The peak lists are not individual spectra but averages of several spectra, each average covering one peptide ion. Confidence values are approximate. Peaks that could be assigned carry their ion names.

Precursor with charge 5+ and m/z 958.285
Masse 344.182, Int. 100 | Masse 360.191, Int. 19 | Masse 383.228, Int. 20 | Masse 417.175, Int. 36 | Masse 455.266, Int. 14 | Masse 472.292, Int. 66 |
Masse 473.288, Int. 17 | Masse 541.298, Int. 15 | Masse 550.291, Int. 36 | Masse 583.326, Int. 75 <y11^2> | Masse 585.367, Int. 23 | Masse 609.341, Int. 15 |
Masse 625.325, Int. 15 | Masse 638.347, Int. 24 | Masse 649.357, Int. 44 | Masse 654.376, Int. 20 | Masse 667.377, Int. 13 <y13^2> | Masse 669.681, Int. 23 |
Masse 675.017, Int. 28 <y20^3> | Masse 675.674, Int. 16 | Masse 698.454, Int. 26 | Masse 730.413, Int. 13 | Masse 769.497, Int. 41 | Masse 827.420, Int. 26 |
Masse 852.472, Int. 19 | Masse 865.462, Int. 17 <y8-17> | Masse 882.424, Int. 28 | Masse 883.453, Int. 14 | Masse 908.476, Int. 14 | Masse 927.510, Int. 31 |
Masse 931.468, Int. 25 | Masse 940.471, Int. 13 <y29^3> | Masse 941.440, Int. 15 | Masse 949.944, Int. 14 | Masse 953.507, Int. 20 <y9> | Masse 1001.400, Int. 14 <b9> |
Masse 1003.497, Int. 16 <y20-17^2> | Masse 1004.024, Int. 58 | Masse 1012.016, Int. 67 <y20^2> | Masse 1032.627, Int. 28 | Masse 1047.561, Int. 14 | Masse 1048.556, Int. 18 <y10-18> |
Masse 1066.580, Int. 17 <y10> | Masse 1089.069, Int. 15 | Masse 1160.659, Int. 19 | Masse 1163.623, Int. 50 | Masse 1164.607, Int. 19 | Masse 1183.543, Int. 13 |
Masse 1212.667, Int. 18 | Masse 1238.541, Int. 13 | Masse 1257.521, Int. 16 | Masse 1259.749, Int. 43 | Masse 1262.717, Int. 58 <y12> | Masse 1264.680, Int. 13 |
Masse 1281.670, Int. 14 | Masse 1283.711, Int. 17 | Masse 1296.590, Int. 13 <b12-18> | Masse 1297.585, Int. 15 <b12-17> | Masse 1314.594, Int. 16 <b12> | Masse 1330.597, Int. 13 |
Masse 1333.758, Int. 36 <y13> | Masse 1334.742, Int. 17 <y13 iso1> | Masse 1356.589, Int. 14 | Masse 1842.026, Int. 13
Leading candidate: VSFSYDGNMVTLPVEISEGLTAGQVGLPMGM(+15.99)SGIAPVLAGAHLEDLK 30% or VSFSYDGNMVTLPVEISEGLTAGQVGLPM(+15.99)GMSGIAPVLAGAHLEDLK 25% or anything else 45%
The peaks do not settle the modification site.

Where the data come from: Material from Escherichia coli was analysed. For these spectra the fragmentation method was HCD.